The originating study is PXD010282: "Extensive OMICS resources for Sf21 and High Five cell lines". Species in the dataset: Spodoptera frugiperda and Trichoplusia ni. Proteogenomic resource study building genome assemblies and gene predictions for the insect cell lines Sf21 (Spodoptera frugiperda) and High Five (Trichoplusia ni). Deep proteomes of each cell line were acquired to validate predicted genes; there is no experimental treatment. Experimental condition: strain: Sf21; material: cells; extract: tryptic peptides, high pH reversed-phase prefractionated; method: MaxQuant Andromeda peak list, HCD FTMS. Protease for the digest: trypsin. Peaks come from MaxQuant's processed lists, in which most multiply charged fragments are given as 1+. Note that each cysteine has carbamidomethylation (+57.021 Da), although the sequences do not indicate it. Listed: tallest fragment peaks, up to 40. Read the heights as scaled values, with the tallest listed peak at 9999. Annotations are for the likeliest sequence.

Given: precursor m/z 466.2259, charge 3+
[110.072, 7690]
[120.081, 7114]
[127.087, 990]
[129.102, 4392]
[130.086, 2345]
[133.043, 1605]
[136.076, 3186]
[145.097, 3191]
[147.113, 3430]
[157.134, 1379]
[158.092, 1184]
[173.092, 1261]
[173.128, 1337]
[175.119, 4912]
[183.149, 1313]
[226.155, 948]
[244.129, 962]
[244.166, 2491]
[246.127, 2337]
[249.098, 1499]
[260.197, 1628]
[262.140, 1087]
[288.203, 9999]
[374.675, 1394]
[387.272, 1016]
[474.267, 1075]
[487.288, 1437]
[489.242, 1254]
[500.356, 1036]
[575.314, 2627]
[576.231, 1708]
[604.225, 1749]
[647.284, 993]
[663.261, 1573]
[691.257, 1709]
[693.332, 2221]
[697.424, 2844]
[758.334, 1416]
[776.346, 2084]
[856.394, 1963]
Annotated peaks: [(175.119, "y1"), (288.203, "y2"), (474.267, "y4"), (575.314, "y5"), (158.092, "y1-NH3"), (604.225, "b4-H2O"), (691.257, "b5-H2O"), (110.072, "imm. H")]
Possible peptides:
  EW[Dioxidation]HHSITADLR - 35%
  another sequence or form - 65%
Measured neutral mass: 1395.656 Da